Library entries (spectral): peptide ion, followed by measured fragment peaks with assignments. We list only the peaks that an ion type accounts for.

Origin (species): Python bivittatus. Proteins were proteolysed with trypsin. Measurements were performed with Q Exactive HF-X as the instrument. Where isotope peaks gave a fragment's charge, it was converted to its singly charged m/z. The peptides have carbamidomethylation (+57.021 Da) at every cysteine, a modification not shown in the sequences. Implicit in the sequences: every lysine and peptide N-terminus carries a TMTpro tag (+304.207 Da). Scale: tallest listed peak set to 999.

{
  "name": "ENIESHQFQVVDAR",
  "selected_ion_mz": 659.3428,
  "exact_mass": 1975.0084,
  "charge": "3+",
  "mz": [110.07, 158.09, 175.12, 197.10, 225.10, 229.13, 246.16, 266.12, 276.13, 305.21, 353.16, 361.18, 434.26, 460.25, 548.30, 559.32, 633.39, 661.38, 670.35, 687.38, 762.43, 790.43, 834.45, 849.46, 859.45, 877.46, 944.50, 945.48, 962.51, 986.52, 996.51, 1014.52, 1099.57, 1114.58, 1124.56, 1142.58, 1186.60, 1261.65, 1289.64, 1297.62, 1315.64, 1400.68, 1417.70, 1516.77, 1713.84, 1730.87, 1976.01],
  "intensity": [587, 56, 137, 63, 82, 56, 999, 52, 53, 31, 38, 53, 70, 51, 238, 100, 69, 180, 38, 132, 35, 297, 456, 40, 114, 334, 45, 92, 302, 131, 83, 131, 101, 47, 30, 248, 118, 26, 100, 27, 67, 25, 118, 38, 26, 34, 67],
  "ann": ["immonium H", "y1-NH3", "y1", "internal SH-CO", "internal SH", "y2-NH3", "y2", "internal HQ", "internal QF", "cleaved tag", "internal SHQ", "y3", "b1", "y4", "b2", "y5", "a3", "b3", "y6-NH3", "y6", "a4", "b4", "y7", "a5", "b5-H2O", "b5", "y8-H2O", "y8-NH3", "y8", "a6", "b6-H2O", "b6", "y9", "a7", "b7-H2O", "b7", "y10", "a8", "b8", "y11-H2O", "y11", "b9-NH3", "b9", "b10", "b12-NH3", "b12", "precursor"]
}
How sure: almost certain, 99%

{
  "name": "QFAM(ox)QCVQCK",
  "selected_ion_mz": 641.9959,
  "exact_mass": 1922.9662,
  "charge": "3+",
  "mz": [120.08, 232.11, 260.10, 276.10, 289.10, 305.21, 405.28, 433.27, 433.31, 451.32, 552.35, 580.34, 611.35, 623.38, 651.38, 721.40, 722.38, 734.42, 739.41, 798.41, 838.48, 862.47, 926.47, 1022.51, 1086.50],
  "intensity": [157, 81, 45, 94, 40, 200, 45, 378, 36, 519, 82, 473, 426, 69, 999, 132, 195, 123, 226, 330, 86, 156, 95, 45, 75],
  "ann": ["immonium F", "internal CV-CO", "internal CV", "internal M(ox)Q", "internal QC", "cleaved tag", "a1", "b1", "y1-H2O", "y1", "a2", "b2", "y2", "a3", "b3", "y3-H2O", "y3-NH3", "b4-CH4SO", "y3", "b4", "y4", "b5-CH4SO", "b5", "b6-CH4SO", "b6"]
}
How sure: almost certain, 99%

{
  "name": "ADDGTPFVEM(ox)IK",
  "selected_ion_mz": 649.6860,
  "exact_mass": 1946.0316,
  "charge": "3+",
  "mz": [120.08, 217.13, 229.12, 245.13, 259.08, 277.08, 305.21, 344.20, 376.25, 451.32, 473.24, 491.28, 564.40, 606.31, 647.44, 663.33, 711.44, 736.38, 746.36, 764.37, 776.48, 840.48, 843.42, 861.43, 875.55, 980.50, 1008.49, 1107.56],
  "intensity": [61, 265, 52, 253, 82, 64, 146, 100, 60, 999, 86, 92, 426, 169, 203, 193, 140, 163, 632, 912, 161, 116, 185, 65, 75, 91, 285, 51],
  "ann": ["immonium F", "internal PF-CO", "internal VE", "internal PF", "internal EM(ox)-H2O", "internal EM(ox)", "cleaved tag", "internal PFV", "b1", "y1", "internal PFVE", "b2", "y2", "b3", "y3-CH4SO", "b4", "y3", "a5", "b5-H2O", "b5", "y4-CH4SO", "y4", "b6-H2O", "b6", "y5-CH4SO", "a7", "b7", "b8"]
}
How sure: almost certain, 99%

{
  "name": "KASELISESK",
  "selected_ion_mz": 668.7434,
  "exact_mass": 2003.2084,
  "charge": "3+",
  "mz": [305.21, 448.30, 451.32, 538.35, 737.52, 754.43, 808.55, 867.51, 980.59, 996.63, 1024.63, 1109.72, 1137.71, 1196.67, 1222.80, 1250.80, 1267.70, 1319.82, 1337.84, 1448.86, 1466.87, 1553.90, 2004.22],
  "intensity": [199, 74, 265, 365, 151, 668, 118, 330, 251, 135, 784, 201, 832, 72, 107, 434, 107, 55, 176, 54, 145, 63, 999],
  "ann": ["cleaved tag", "b3²⁺", "y1", "y2", "b1", "y4", "b2", "y5", "y6", "a4", "b4", "a5", "b5", "y8", "a6", "b6", "y9", "b7-H2O", "b7", "b8-H2O", "b8", "b9", "precursor"]
}
How sure: almost certain, 99%

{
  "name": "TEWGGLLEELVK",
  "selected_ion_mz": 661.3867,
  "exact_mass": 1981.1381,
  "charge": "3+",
  "mz": [215.14, 231.10, 241.08, 243.13, 259.09, 305.21, 354.17, 372.18, 406.26, 451.32, 535.30, 550.39, 663.47, 693.39, 721.38, 760.40, 774.51, 778.40, 792.51, 817.42, 835.43, 920.52, 948.51, 1061.59, 1190.63, 1319.68],
  "intensity": [66, 19, 39, 169, 120, 85, 22, 80, 28, 917, 97, 600, 166, 17, 94, 33, 21, 121, 85, 19, 794, 124, 999, 241, 74, 97],
  "ann": ["internal LE-CO", "internal EE-CO", "internal EE-H2O", "internal LE", "internal EE", "cleaved tag", "internal LEE-H2O", "internal LEE", "b1", "y1", "b2", "y2", "y3", "a3", "b3", "b4-H2O", "y4-H2O", "b4", "y4", "b5-H2O", "b5", "a6", "b6", "b7", "b8", "b9"]
}
How sure: almost certain, 99%

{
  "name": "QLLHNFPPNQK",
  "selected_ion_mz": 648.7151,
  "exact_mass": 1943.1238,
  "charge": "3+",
  "mz": [110.07, 120.08, 212.10, 251.15, 252.11, 305.21, 309.16, 433.27, 435.75, 451.32, 518.36, 546.36, 562.35, 579.38, 631.45, 659.44, 693.42, 768.51, 773.45, 790.47, 796.50, 882.55, 887.53, 892.54, 910.54, 1029.62, 1034.60, 1057.61],
  "intensity": [612, 54, 43, 23, 88, 151, 26, 170, 29, 262, 34, 310, 37, 86, 67, 555, 117, 113, 39, 523, 431, 112, 999, 49, 616, 161, 33, 200],
  "ann": ["immonium H", "immonium F", "internal PN", "internal LH", "internal HN", "cleaved tag", "internal PPN", "b1", "y5-NH3²⁺", "y1", "a2", "b2", "y2-NH3", "y2", "a3", "b3", "y3", "a4", "y4-NH3", "y4", "b4", "a5", "y5", "b5-H2O", "b5", "a6", "y6", "b6"]
}
How sure: almost certain, 99%